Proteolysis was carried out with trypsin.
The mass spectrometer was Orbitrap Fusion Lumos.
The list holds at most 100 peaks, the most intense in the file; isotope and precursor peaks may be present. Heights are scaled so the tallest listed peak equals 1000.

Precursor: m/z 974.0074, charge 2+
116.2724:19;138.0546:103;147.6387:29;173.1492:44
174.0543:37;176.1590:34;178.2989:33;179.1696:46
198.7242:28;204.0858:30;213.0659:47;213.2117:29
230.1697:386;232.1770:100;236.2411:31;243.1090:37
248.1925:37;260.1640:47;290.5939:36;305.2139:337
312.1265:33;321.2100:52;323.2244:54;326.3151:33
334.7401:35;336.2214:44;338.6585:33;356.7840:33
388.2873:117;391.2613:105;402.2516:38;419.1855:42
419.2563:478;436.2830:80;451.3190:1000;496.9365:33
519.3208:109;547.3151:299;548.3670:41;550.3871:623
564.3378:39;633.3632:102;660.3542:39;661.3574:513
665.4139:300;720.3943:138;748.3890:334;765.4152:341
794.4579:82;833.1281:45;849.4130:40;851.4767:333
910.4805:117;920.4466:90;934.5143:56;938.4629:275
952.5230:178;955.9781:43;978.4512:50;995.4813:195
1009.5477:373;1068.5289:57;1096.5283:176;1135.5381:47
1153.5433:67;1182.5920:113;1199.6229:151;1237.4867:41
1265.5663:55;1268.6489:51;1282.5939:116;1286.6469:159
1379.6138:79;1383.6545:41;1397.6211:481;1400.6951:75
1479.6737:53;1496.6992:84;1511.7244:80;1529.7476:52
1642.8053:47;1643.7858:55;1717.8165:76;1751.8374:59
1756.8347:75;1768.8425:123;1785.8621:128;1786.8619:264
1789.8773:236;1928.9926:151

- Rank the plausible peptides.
  1) [TMTpro]-NQNSW[Trp->Kynurenin]GTGEDVK[TMTpro] 0.90

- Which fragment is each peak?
  451.3190 -> y1+; 550.3871 -> y2+; 661.3574 -> b3+; 1397.6211 -> b10+; 419.2563 -> b1+; 1009.5477 -> y7+; 305.2139 -> tag ion; 748.3890 -> b4+; 851.4767 -> y5+; 665.4139 -> y3+; 547.3151 -> b2+; 938.4629 -> b5+; 995.4813 -> b6+; 952.5230 -> y6+; 1096.5283 -> b7+; 1286.6469 -> y9+; 1199.6229 -> y8+; 720.3943 -> a4+; 1282.5939 -> b9+; 1182.5920 -> y8-NH3+; 519.3208 -> a2+; 391.2613 -> a1+; 633.3632 -> a3+; 920.4466 -> b5-H2O+; 1496.6992 -> b11+; 794.4579 -> y4+; 1511.7244 -> y11-NH3+; 1379.6138 -> b10-H2O+; 1400.6951 -> y10+; 1153.5433 -> b8+; 934.5143 -> y6-H2O+; 1265.5663 -> b9-NH3+; 1479.6737 -> b11-NH3+; 1268.6489 -> y9-H2O+; 978.4512 -> b6-NH3+; 1135.5381 -> b8-H2O+; 243.1090 -> internal-QN

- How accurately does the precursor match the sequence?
  Theoretical m/z 974.0068; mass error +0.6 ppm.

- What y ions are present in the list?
  y1, y2, y3, y4, y5, y6, y7, y8, y9 and y10.

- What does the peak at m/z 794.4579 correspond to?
  What appears at m/z 794.4579 is y4+, namely the last 4 residues (EDVK), charge 1+.